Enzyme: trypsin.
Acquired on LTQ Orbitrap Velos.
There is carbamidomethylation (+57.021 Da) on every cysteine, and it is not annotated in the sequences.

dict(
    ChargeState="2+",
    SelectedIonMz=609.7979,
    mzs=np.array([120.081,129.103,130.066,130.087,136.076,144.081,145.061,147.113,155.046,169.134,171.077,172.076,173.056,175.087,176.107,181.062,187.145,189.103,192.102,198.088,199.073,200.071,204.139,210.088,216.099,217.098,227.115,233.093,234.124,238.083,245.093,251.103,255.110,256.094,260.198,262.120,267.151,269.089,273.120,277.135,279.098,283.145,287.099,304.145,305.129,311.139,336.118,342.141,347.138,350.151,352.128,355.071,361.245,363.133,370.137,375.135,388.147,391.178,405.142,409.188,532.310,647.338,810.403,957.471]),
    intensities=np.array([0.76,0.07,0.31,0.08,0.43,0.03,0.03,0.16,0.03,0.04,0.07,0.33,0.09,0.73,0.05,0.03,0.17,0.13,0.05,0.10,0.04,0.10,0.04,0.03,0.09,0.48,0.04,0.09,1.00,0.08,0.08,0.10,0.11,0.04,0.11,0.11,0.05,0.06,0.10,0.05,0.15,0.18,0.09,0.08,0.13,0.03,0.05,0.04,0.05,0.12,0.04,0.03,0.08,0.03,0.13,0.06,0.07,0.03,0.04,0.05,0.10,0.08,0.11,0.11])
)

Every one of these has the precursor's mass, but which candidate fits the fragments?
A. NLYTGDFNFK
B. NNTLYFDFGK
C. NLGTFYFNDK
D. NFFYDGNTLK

Choice D, NFFYDGNTLK.

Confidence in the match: 99%
Peak annotations: 120.081 [F immonium]; 129.103 [y1-H2O]; 130.087 [y1-NH3]; 136.076 [Y immonium]; 147.113 [y1]; 234.124 [a2]; 245.093 [b2-NH3]; 255.110 [int. GNT-H2O]; 260.198 [y2]; 262.120 [b2]; 273.120 [int. GNT]; 287.099 [int. DGN]; 336.118 [int. YDG]; 361.245 [y3]; 388.147 [int. DGNT]; 391.178 [b3-H2O]; 409.188 [b3]; 532.310 [y5]; 647.338 [y6]; 810.403 [y7]; 957.471 [y8]